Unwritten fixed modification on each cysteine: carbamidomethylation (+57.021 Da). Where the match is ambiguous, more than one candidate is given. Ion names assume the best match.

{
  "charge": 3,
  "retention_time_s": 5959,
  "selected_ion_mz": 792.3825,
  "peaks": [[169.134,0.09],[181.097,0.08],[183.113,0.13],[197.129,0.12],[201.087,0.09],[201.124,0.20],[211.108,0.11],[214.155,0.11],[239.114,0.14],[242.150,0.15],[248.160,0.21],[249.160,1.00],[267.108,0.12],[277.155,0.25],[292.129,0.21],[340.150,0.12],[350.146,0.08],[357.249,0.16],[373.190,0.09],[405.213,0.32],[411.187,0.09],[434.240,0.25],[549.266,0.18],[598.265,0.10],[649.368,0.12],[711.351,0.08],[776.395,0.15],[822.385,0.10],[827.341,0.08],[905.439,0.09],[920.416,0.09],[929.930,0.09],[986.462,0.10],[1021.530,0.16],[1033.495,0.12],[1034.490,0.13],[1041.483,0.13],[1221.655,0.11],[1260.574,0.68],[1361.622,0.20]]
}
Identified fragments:
248.160: y2
434.240: y3
549.266: y4
776.395: y6
905.439: y7
1260.574: y10
1361.622: y11
277.155: b2
405.213: b3
920.416: y15-H2O^2
1041.483: y17-NH3^2
249.160: a2
214.155: int QL-CO
239.114: int HT
242.150: int QL
267.108: int EH
292.129: int YQ
373.190: int QLM
Best match: LYQLMVEHTPEEENLDWTK
Confidence in the match: 99%
Other candidates: none
Mods: none
Elemental formula: C106H159N25O35S
Mass error: +4.4 ppm
Bond coverage: 9 of 18
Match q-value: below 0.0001
Measured neutral mass: 2374.126 Da
Residues the ladder does not order: L1-Y2, L4-H8, P10-E12, N14-L15, T18-K19

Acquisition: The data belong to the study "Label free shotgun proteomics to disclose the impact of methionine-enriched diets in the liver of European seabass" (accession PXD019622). The sample analysed here came from Dicentrarchus labrax. Experimental condition: material: liver; time: 85 days of feeding. Cleavage enzyme: trypsin. Source instrument: Q Exactive.